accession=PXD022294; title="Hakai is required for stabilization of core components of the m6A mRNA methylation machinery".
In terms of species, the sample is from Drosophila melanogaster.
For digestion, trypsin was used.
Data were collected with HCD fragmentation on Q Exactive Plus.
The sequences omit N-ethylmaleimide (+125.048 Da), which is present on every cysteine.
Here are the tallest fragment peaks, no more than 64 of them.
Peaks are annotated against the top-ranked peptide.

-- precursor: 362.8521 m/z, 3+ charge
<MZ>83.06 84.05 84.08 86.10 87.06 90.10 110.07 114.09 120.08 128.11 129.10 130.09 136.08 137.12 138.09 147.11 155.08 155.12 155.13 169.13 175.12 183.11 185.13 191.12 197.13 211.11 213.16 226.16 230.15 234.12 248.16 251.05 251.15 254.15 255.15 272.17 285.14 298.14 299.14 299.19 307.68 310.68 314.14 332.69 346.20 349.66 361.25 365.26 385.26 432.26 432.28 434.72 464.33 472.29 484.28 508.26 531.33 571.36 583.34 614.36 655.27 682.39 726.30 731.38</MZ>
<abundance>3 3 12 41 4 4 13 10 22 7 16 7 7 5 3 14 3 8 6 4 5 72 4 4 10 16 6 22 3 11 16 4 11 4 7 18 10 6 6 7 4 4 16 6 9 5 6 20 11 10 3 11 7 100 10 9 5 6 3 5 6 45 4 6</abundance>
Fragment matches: y1 at 147.11, y2 at 248.16, y3 at 361.25, y4 at 432.28, y6 at 731.38, y7^2 at 434.72, y8^2 at 508.26, b5 at 655.27, b6 at 726.30, y1-H2O at 129.10, y1-NH3 at 130.09, y2-H2O at 230.15, a2 at 191.12, imm(K-NH3) at 84.08, imm(L/I) at 86.10, imm(H) at 110.07, imm(F) at 120.08
Proposed peptides:
1. AFHCAAITK [99%]
Formula: C49H75N13O13S | Theoretical neutral mass: 1085.5328 Da | Error: +1.5 ppm | Matched intensity: 26% | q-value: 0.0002 | Protein's organism: Drosophila melanogaster | Precursor neutral mass: 1085.534 Da | Order not shown by the fragments: C4-A5